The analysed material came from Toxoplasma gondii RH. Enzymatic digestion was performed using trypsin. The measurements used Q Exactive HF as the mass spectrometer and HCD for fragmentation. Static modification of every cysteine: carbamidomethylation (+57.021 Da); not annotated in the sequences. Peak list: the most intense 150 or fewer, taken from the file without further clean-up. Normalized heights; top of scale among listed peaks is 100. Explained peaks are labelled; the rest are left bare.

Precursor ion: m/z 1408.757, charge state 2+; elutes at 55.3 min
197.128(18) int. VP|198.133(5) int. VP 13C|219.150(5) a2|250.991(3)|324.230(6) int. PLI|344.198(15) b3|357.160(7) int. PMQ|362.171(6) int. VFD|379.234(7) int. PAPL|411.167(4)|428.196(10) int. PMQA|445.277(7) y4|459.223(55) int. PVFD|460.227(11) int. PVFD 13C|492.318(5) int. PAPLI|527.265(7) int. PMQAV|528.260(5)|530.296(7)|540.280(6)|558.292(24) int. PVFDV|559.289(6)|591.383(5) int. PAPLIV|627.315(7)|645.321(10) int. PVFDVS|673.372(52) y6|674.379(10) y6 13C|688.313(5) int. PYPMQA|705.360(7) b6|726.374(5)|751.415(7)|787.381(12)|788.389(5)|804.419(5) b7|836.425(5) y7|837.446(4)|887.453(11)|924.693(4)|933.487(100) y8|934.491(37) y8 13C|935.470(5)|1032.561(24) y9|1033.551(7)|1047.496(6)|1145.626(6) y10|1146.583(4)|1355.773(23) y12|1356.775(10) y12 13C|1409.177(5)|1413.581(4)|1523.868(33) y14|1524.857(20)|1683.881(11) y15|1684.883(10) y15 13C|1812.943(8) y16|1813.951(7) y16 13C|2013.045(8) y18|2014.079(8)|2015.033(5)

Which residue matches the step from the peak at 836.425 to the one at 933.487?
The residue matching the gap of 97.062 is proline (P), residue mass 97.053.

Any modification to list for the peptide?
No modification to report.

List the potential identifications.
FVPVFDVSLECPAPLIVPYPMQAVK
Confidence: highly likely

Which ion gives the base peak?
The annotation at m/z 933.487 is y8, which stands for the last 8 residues (PYPMQAVK), charge 1+.

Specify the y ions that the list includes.
y4, y6, y7, y8, y9, y10, y12, y14, y15, y16 and y18.

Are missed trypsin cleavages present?
It has none.

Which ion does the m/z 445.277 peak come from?
At m/z 445.277 the ion is y4, which denotes the last 4 residues (QAVK), charge 1+.